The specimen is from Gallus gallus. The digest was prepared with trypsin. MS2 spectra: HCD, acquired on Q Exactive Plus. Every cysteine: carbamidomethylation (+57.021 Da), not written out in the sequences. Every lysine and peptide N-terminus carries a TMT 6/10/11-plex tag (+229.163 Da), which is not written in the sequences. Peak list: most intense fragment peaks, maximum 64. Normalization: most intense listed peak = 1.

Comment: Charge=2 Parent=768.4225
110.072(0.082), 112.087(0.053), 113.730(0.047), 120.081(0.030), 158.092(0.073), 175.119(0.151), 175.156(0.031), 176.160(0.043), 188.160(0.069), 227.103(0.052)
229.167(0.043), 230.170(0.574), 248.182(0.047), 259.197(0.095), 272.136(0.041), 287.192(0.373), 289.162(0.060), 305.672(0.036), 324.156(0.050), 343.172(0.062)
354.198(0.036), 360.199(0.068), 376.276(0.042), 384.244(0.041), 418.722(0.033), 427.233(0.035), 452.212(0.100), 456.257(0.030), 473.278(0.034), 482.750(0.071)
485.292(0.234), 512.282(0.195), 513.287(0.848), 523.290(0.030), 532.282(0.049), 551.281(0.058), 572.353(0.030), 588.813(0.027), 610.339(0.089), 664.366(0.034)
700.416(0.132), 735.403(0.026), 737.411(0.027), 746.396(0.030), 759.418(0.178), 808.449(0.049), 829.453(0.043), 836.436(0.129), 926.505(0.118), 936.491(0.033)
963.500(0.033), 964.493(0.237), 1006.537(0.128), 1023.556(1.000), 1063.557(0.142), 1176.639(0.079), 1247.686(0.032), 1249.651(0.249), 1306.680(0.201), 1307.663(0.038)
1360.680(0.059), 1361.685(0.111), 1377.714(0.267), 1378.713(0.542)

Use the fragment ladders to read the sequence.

Taking the precursor at m/z 768.4225 with its charge of 2+, we get a neutral mass of 1534.830 Da.

y ladder (C-terminus first), start = water + proton (19.018):
y1 175.119: +156.101 = R
y 289.162: +114.043 = a gap consistent with N, or G + G
y 360.199: +71.037 = A
y 473.278: +113.079 = L/I
y 572.353: +99.075 = V
y 700.416: +128.063 = Q
y 829.453: +129.037 = E
y 926.505: +97.052 = P
y 1023.556: +97.051 = P
y 1249.651: +226.095 = perhaps E + P (order unknown)
Last y ion to MH+: 286.19 = G with the terminal +229.16

The b ions, taken from the N-terminus, build up from a proton (1.007):
b1 287.192: +286.185 = G with the terminal +229.16
b2 384.244: +97.052 = P
b3 513.287: +129.043 = E
b4 610.339: +97.052 = P
b6 836.436: +226.097 = perhaps E + P (order unknown)
b7 964.493: +128.057 = Q
b8 1063.557: +99.064 = V
b9 1176.639: +113.082 = L/I
b10 1247.686: +71.047 = A
Delta mass, final b ion to full peptide (MH+ minus water): 270.14 = perhaps N + R (order unknown)

From these steps alone: GPEPPEQVLA<gap 114.043>R. Read L as L or I.

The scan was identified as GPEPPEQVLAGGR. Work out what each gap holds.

- GG: calculated 114.043, observed 114.043
Its calculated mass is 1534.831 Da, and the precursor gives 1534.830.

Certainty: very high
Ion assignments:
m/z 112.09: imm(R-NH3)
m/z 158.09: y1-NH3
m/z 175.12: y1
m/z 227.10: int. PE
m/z 230.17: intact tag
m/z 259.20: a1
m/z 272.14: y3-NH3
m/z 287.19: b1
m/z 289.16: y3
m/z 324.16: int. PEP
m/z 343.17: y4-NH3
m/z 360.20: y4
m/z 384.24: b2
m/z 452.21: int. PPEQ
m/z 456.26: y5-NH3
m/z 473.28: y5
m/z 485.29: a3
m/z 512.28: y10 2+
m/z 513.29: b3
m/z 551.28: int. PPEQV
m/z 572.35: y6
m/z 610.34: b4
m/z 664.37: int. PPEQVL
m/z 700.42: y7
m/z 759.42: parent-H2O 2+
m/z 829.45: y8
m/z 836.44: b6
m/z 926.51: y9
m/z 964.49: b7
m/z 1006.54: y10-NH3
m/z 1023.56: y10
m/z 1063.56: b8
m/z 1176.64: b9
m/z 1247.69: b10
m/z 1249.65: y12